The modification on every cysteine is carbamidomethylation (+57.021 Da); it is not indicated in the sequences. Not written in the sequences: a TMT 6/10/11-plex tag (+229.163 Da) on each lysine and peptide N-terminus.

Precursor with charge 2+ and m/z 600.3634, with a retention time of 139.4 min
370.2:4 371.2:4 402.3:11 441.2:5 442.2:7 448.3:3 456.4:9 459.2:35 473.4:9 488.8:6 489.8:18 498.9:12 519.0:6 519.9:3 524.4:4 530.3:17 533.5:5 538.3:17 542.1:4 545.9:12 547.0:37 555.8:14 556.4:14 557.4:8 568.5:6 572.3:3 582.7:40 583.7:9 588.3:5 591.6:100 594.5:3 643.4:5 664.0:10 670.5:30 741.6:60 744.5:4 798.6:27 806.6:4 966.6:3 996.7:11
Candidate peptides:
  IITLAGPTNA - 99%
Modified residues: only the fixed ones
Elemental formula: C51[13C]4H95N12[15N]O16
Calculated monoisotopic mass: 1198.7124 Da
Error: -0.2 ppm
Matched intensity: 56%
Bonds covered: 6 of 9
Protein match: Poly(rC)-binding protein 2 (PCBP2, Q15366)
Measured neutral mass: 1198.712 Da
Peptide ends: one end was not made by the enzyme
Annotation:
591.6 → parent-H2O^2
741.6 → b5
459.2 → y5
670.5 → b4
798.6 → b6
530.3 → y6
402.3 → y4
996.7 → b8
456.4 → b2
557.4 → b3
442.2 → y5-NH3
643.4 → y7
441.2 → y5-H2O
744.5 → y8

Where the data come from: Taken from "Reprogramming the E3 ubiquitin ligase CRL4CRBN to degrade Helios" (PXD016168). The sample analysed here came from Homo sapiens. Recorded for this sample: run type: fraction series; strain: Jurkat; material: cells; health: T-cell acute lymphoblastic leukemia cell line; time: 4 hours; tmt channels: vehicle (DMSO) x3, ALV1 1 µM, ALV2 1 µM; fraction: 22. Protein cleavage by trypsin. The peptide ions were fragmented by CID; the mass spectrometer was Orbitrap Fusion Lumos. Low-resolution MS/MS; allow 0.5 m/z on fragment masses.